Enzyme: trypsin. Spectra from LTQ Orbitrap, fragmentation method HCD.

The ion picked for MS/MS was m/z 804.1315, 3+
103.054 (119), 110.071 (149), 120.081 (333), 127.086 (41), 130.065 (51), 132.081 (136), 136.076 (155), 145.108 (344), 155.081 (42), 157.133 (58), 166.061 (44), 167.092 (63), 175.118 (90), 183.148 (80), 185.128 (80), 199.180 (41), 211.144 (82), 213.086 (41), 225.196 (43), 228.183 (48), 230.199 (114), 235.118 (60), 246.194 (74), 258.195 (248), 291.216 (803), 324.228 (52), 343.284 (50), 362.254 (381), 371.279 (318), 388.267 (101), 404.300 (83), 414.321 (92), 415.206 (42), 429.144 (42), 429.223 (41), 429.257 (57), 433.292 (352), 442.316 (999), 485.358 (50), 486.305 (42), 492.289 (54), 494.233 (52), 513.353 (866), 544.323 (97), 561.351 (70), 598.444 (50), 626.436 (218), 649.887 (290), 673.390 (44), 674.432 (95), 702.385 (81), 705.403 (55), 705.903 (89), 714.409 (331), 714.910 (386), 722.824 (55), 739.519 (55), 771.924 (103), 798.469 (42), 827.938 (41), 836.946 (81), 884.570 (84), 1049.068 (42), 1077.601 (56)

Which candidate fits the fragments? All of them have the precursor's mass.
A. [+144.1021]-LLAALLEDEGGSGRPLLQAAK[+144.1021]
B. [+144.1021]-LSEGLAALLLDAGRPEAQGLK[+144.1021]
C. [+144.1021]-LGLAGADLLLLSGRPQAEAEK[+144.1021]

Best fit: A

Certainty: very strong, 99%
Ions assigned:
* 442.316 = b(3)
* 513.353 = b(4)
* 291.216 = y(1)
* 714.910 = y(13)++ 13C
* 362.254 = y(2)
* 433.292 = y(3)
* 145.108 = intact tag
* 714.409 = y(13)++
* 371.279 = b(2)
* 649.887 = y(12)++
* 258.195 = b(1)
* 626.436 = b(5)
* 230.199 = a(1)
* 771.924 = y(14)++
* 544.323 = y(4)-NH3
* 674.432 = y(5)
* 414.321 = a(3)
* 705.903 = y(13)-NH3++
* 884.570 = y(7)
* 211.144 = int PL
* 183.148 = int PL-CO
* 185.128 = int LA
* 561.351 = y(4)
* 157.133 = int LA-CO
* 739.519 = b(6)
* 705.403 = y(13)-H2O++
* 324.228 = int PLL
* 343.284 = a(2)
* 485.358 = a(4)
* 598.444 = a(5)
* 798.469 = parent-NH3+++
* 827.938 = y(15)-NH3++